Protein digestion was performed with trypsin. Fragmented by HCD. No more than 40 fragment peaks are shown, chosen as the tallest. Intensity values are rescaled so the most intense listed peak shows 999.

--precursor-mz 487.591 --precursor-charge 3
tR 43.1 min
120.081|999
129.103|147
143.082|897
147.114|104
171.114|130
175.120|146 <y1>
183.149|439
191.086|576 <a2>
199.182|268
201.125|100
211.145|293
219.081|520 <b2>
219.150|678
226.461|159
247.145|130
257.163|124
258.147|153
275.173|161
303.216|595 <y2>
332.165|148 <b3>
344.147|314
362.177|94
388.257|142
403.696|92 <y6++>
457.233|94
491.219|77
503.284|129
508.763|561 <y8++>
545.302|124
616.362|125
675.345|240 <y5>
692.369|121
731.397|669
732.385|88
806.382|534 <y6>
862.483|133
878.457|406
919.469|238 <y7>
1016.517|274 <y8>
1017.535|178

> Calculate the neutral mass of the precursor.
Neutral mass = 3 × (m/z − 1.00728) = 1459.751 Da.

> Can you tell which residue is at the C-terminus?
Arginine, R.

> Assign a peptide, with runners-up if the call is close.
SMLIPLMQEDKR
Confidence in the match: firm

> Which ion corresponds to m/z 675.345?
Ion: y5. m/z: 675.345. Corresponds to the last 5 residues (QEDKR), charge 1+.

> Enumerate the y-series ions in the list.
y1, y2, y5, y6, y7 and y8.

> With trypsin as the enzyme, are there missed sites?
Uncut after K11; total 1.

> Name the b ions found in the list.
b2 and b3.